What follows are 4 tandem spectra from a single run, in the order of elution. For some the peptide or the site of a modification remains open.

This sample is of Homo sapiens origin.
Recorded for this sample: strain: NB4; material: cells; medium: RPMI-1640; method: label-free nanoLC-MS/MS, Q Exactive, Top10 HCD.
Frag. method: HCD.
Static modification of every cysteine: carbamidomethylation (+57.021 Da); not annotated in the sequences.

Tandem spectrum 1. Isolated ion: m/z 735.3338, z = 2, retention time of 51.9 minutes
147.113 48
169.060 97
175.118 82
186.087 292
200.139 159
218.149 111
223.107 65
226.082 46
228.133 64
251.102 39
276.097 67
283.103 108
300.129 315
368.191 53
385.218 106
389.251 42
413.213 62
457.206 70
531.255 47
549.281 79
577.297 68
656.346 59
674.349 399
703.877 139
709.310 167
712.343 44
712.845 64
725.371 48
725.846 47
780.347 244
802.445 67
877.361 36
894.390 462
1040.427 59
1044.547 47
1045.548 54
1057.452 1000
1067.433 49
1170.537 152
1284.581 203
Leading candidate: GQNIYNACCTLR, probability 99%
Theoretical neutral mass: 1468.6551 Da
Bonds covered: 9 of 11
Residues whose order the peaks leave open: G1-Q2, T10-L11
Fragment annotation: 169.06 = b2-NH3; 175.12 = y1; 186.09 = b2; 200.14 = internal NI-CO; 228.13 = internal NI; 283.10 = b3-NH3; 300.13 = b3; 385.22 = a4; 389.25 = y3; 413.21 = b4; 549.28 = y4; 709.31 = y5; 780.35 = y6; 877.36 = y7-NH3; 894.39 = y7; 1040.43 = y8-NH3; 1057.45 = y8; 1170.54 = y9; 1284.58 = y10

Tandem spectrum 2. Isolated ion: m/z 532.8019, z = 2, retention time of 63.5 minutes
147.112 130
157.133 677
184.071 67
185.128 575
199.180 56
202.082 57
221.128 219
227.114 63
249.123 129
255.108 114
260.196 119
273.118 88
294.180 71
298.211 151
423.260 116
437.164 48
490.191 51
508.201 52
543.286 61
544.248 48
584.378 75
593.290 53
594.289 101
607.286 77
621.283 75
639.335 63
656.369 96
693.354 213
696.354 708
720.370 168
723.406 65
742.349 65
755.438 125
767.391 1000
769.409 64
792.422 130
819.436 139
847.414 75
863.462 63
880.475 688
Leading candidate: ALLAGSEYLK, probability 99%
Theoretical neutral mass: 1063.5914 Da
Bonds covered: 7 of 9
Residues whose order the peaks leave open: A1-L2, S6-E7
Fragment annotation: 147.11 = y1; 157.13 = a2; 185.13 = b2; 260.20 = y2; 298.21 = b3; 423.26 = y3; 437.16 = internal GSEY; 639.34 = y5; 696.35 = y6; 767.39 = y7; 880.48 = y8

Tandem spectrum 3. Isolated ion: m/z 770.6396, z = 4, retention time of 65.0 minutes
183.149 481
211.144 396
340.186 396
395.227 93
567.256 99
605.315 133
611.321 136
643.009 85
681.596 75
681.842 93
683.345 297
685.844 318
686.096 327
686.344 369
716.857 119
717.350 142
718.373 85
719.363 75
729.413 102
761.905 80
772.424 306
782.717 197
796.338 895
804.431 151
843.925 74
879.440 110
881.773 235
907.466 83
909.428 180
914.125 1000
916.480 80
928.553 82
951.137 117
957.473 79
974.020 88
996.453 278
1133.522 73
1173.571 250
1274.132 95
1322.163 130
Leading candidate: PLEPPSLPAERPGPPTPAAAHSIPYNSCR, probability 90%
Theoretical neutral mass: 3078.5345 Da
Bonds covered: 8 of 28
Residues whose order the peaks leave open: P1-L2, P5-L7, P8-A20, P24-R29
Fragment annotation: 183.15 = a2; 211.14 = b2; 340.19 = b3; 395.23 = internal PPSL; 567.26 = y9^2; 685.84 = y26^4; 686.10 = y26^4+i; 686.34 = y26^4+2i; 782.72 = y22^3; 796.34 = y6; 881.77 = y25^3; 909.43 = y7; 914.13 = y26^3; 974.02 = b20^2; 996.45 = y8; 1133.52 = y9; 1173.57 = y22^2; 1322.16 = y25^2

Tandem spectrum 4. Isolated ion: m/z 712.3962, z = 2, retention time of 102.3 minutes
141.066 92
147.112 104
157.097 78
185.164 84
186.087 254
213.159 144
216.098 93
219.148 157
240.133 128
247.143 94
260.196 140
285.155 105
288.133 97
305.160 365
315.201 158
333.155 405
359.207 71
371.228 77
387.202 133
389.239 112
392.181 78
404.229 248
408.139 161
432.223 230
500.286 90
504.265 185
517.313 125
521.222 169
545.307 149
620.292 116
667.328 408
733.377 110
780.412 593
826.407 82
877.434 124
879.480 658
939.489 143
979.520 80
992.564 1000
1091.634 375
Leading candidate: GGAFVLVLYDELK, probability 50%; or GGAFVLVLYDEIK, probability 50%
Fragment annotation (top candidate): 147.11 = y1; 185.16 = internal VL-CO; 186.09 = b3; 213.16 = internal VL; 219.15 = internal FV-CO; 247.14 = internal FV; 260.20 = y2; 305.16 = a4; 333.16 = b4; 371.23 = y3-H2O; 389.24 = y3; 392.18 = internal LYD; 404.23 = a5; 408.14 = internal YDE; 432.22 = b5; 504.27 = y4; 517.31 = a6; 521.22 = internal LYDE; 545.31 = b6; 667.33 = y5; 780.41 = y6; 879.48 = y7; 992.56 = y8; 1091.63 = y9